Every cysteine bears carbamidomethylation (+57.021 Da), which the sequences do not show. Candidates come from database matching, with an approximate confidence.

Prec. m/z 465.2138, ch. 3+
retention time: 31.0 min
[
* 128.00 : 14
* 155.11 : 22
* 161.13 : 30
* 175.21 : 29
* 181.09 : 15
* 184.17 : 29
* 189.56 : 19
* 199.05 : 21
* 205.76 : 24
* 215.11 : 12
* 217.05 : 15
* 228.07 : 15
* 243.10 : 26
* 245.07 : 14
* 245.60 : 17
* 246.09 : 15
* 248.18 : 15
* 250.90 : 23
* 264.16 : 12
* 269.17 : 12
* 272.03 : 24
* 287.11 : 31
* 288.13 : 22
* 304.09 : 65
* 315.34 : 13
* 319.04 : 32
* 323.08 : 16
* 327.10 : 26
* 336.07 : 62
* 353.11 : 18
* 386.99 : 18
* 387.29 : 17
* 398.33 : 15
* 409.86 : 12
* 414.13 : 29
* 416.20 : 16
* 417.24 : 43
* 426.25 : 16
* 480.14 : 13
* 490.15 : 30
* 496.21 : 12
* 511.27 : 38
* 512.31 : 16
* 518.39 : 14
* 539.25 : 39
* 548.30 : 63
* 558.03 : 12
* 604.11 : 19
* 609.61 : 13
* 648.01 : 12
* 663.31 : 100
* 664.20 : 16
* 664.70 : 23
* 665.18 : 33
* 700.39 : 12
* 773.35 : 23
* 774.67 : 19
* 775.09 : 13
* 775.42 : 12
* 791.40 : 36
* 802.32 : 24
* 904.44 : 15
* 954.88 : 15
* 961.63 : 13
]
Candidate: GMM[Oxidation]PGIQDMLER, 0.70 or GM[Oxidation]MPGIQDMLER, 0.30
The doubt is over which residue is modified.
Observed mass: 1392.620 Da
Labelled peaks (first sequence): 663.31 (y5) | 304.09 (y2) | 548.30 (y4) | 336.07 (b3) | 417.24 (y3) | 791.40 (y6) | 287.11 (y2-17) | 161.13 (a2) | 490.15 (b5) | 175.21 (y1) | 664.20 (y5 iso1) | 904.44 (y7)

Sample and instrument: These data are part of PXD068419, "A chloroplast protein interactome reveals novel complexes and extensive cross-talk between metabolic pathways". The biological material was derived from Chlamydomonas reinhardtii. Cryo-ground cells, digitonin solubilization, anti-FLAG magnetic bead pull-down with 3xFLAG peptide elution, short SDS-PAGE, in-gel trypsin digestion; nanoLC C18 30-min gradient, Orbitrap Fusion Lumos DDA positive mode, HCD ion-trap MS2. Experimental condition: material: cells; genotype: expressing Venus-3xFLAG-tagged chloroplast protein; treatment: anti-FLAG affinity purification; medium: TP medium, air bubbling, 150 umol photons m-2 s-1 light; extract: FLAG pull-down eluate, in-gel tryptic digest. Peptides were generated by digestion with trypsin. Which instrument? Orbitrap Fusion Lumos. Fragment tolerance: 0.5 m/z.